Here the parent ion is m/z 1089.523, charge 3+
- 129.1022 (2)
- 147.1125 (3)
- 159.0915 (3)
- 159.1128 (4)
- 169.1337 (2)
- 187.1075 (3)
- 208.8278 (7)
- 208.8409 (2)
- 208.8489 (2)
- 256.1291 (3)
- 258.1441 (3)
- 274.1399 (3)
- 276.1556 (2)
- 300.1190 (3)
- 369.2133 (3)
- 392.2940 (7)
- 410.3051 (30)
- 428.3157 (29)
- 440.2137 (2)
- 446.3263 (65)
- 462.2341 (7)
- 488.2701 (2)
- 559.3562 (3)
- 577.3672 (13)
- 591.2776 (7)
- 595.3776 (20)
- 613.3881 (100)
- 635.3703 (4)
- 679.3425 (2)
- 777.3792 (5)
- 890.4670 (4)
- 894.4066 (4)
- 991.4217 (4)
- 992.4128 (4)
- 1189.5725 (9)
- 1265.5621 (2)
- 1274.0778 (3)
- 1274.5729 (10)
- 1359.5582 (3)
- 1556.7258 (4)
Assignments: 147.1125 (y1), 276.1556 (y2), 462.2341 (y3), 591.2776 (y4), 777.3792 (y6), 890.4670 (y7), 1189.5725 (y10), 1556.7258 (y13), 129.1022 (y1-18), 258.1441 (y2-18), 159.0915 (W immonium)
Likeliest peptide: EELSSRSVSLTC(cam)MINGFYPSDISVEWEK with an M+3 precursor
Conf.: likely, 80%
Close rivals: EELSSRSVSLTC(cam)MIN(deam)GFYPSDISVEWEK with an M+2 precursor (unlikely, 10%)
The 1 Da shift has two readings: isotope or deamidation.
Neutral mass: 3265.547 Da (M+3 peak)

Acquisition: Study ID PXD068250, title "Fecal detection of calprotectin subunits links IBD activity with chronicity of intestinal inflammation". This one is from Homo sapiens. Cleavage enzyme: trypsin. Fragmentation by HCD; spectra measured on Orbitrap Eclipse.